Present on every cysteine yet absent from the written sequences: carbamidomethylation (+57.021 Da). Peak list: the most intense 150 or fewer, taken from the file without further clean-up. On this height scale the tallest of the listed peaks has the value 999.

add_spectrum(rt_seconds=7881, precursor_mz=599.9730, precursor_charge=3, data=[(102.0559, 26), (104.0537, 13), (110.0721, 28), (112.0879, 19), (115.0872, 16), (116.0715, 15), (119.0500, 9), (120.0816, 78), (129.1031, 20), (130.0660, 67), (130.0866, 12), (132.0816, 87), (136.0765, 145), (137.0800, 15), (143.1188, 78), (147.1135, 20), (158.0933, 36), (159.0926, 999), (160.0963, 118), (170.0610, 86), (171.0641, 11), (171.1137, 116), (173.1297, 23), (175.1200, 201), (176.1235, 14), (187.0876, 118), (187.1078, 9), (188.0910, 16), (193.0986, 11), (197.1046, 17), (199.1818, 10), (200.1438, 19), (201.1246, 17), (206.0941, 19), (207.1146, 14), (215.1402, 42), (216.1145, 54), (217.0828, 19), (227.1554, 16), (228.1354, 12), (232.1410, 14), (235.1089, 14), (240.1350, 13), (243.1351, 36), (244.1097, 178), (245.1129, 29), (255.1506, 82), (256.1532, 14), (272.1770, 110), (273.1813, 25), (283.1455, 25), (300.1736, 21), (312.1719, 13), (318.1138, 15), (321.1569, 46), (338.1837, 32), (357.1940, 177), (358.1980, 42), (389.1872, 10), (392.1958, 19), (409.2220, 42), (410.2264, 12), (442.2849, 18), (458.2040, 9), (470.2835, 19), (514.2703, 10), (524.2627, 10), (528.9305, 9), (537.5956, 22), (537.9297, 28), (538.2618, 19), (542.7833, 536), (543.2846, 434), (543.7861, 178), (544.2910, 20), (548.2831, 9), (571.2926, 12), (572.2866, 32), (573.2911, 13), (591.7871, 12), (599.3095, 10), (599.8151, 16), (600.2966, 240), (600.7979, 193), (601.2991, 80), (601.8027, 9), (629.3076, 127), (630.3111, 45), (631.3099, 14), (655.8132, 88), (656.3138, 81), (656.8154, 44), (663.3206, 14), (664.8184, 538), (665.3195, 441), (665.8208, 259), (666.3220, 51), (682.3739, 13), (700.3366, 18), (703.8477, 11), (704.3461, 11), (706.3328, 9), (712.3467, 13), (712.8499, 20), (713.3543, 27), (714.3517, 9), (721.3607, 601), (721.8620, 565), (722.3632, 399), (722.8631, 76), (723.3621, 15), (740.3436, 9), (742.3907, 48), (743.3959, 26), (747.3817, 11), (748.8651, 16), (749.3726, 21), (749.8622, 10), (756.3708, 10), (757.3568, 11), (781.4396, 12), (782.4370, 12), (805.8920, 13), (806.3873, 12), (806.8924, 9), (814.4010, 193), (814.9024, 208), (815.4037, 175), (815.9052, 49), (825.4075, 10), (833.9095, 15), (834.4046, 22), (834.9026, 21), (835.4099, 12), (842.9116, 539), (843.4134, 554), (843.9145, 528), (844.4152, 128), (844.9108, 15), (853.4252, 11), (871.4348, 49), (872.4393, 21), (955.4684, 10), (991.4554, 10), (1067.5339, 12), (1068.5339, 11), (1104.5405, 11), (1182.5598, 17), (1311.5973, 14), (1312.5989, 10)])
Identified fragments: 102.06 = immonium E, 112.09 = immonium R-NH3, 136.08 = immonium Y, 137.08 = immonium Y iso1, 143.12 = a2, 158.09 = y1-NH3, 159.09 = immonium W, 160.10 = immonium W iso1, 171.11 = b2, 175.12 = y1, 176.12 = y1 iso1, 207.11 = internal YA-CO, 215.14 = internal LE-CO, 216.11 = internal GW-CO, 235.11 = internal YA, 243.14 = internal LE, 244.11 = internal GW, 245.11 = internal GW iso1, 272.18 = internal WL-CO, 273.18 = internal WL-CO iso1, 300.17 = internal WL, 321.16 = y2-NH3, 338.18 = y2, 357.19 = b3, 358.20 = b3 iso1, 392.20 = y3-NH3, 409.22 = y3, 410.23 = y3 iso1, 442.28 = a4, 458.20 = internal EDGR, 470.28 = b4, 514.27 = y8^2, 542.78 = y9^2, 543.28 = y9^2 iso1, 543.79 = y9^2 iso2, 544.29 = y9^2 iso3, 572.29 = y4, 573.29 = y4 iso1, 591.79 = y10-NH3^2, 629.31 = y5, 630.31 = y5 iso1, 631.31 = y5 iso2, 655.81 = y11-H2O^2, 656.31 = y11-H2O^2 iso1, 656.82 = y11-H2O^2 iso2, 664.82 = y11^2, 665.32 = y11^2 iso1, 665.82 = y11^2 iso2, 666.32 = y11^2 iso3, 712.85 = y12-NH3^2, 713.35 = y12-NH3^2 iso1, 721.36 = y12^2, 721.86 = y12^2 iso1, 722.36 = y12^2 iso2, 722.86 = y12^2 iso3, 742.39 = y6, 743.40 = y6 iso1, 805.89 = y13-NH3^2, 806.39 = y13-NH3^2 iso1, 806.89 = y13-NH3^2 iso2, 814.40 = y13^2, 814.90 = y13^2 iso1, 815.40 = y13^2 iso2, 815.91 = y13^2 iso3, 833.91 = y14-H2O^2, 834.40 = y14-NH3^2, 834.90 = y14-NH3^2 iso1, 835.41 = y14-NH3^2 iso2, 842.91 = y14^2, 843.41 = y14^2 iso1, 843.91 = y14^2 iso2, 844.42 = y14^2 iso3, 853.43 = y7-H2O, 871.43 = y7, 872.44 = y7 iso1, 1067.53 = y9-NH3, 1068.53 = y9-NH3 iso1, 1182.56 = y10-NH3, 1311.60 = y11-NH3, 1312.60 = y11-NH3 iso1
Possible sequences:
  LGWLEDGRELGYAYR, probability 99%
Explained intensity: 84% | Neutral mass: 1796.897 Da | Residues whose order the peaks leave open: E5-D6

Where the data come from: Sample: Homo sapiens. Experimental condition: method: Q Exactive, LC-MS/MS. The peptides come from proteins digested with trypsin. Fragmentation type: HCD.